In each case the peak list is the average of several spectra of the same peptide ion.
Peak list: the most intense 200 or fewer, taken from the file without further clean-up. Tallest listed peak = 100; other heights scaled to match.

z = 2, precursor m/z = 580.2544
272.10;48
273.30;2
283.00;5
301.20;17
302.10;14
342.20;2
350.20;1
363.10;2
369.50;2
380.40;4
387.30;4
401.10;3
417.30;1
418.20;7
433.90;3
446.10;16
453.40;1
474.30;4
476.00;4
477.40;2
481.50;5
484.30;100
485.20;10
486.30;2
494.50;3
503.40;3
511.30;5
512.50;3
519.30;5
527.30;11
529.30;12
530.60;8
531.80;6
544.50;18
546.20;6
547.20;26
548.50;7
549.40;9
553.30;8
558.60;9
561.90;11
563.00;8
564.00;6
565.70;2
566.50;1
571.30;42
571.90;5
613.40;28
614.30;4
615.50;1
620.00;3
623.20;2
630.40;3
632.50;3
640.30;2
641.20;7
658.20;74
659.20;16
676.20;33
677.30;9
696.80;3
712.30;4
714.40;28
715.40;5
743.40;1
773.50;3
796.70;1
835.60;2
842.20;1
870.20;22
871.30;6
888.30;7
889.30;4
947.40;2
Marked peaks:
y_2 +PR: 272.10
y_3 +D: 387.30
y_4 +P: 484.30
y_5 +E: 613.40
y_6 +T: 714.40
b_3 +Q(-17.03)NG: 283.00
b_4 +Y: 446.10
b_5 +T: 547.20
b_6 +E: 676.20
b_8 +PD: 888.30
b_5-H2O: 529.30
b_6-H2O: 658.20
b_8-H2O: 870.20
a_4: 418.20
precursor-H2O++: 571.30
y_4 isotope: 485.20
y_5 isotope: 614.30
b_6 isotope: 677.30
y_6 isotope: 715.40
b_8 isotope: 889.30
Plausible peptides:
  Q(-17.03)NGYTEPDPR (0.99)
PTMs: cyclisation to pyroglutamate on Q1
Bonds covered: 6 of 9
Protein match: Homoserine dehydrogenase (hom6, O94671)
Location: 211-220
Order not fixed by the main ion series: Q1-G3, P9-R10

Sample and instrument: The sample was sourced from Schizosaccharomyces pombe. Fragmentation was carried out by CID. Fragment masses are of low resolution, good to about 0.5 m/z.